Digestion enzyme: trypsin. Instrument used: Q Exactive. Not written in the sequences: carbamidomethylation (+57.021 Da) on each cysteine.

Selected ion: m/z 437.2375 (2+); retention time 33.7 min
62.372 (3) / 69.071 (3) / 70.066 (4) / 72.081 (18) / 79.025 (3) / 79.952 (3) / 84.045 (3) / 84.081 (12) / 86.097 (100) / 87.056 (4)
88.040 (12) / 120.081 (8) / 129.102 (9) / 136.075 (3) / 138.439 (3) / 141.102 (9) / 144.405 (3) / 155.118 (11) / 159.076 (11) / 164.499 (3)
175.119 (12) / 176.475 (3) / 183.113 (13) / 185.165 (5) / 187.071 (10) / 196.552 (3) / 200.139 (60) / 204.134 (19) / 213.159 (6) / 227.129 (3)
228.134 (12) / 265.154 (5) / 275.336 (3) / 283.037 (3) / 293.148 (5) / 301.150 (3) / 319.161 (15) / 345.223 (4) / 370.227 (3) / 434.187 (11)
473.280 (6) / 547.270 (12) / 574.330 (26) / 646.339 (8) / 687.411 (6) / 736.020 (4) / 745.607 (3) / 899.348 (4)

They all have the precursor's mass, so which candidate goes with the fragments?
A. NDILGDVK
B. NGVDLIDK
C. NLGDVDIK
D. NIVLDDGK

D = NIVLDDGK. Matched ions (b and y): 0 for A, 0 for B, 2 for C and 6 for D.

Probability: 99%
Fragment matches: y2 at 204.134, y3 at 319.161, y4 at 434.187, y5 at 547.270, y6 at 646.339, b2 at 228.134, y1-18 at 129.102, y3-18 at 301.150, a1 at 87.056, a2 at 200.139, internal IV-28 at 185.165, internal IV at 213.159, immonium V at 72.081, immonium K-17 at 84.081, immonium L/I at 86.097, immonium D at 88.040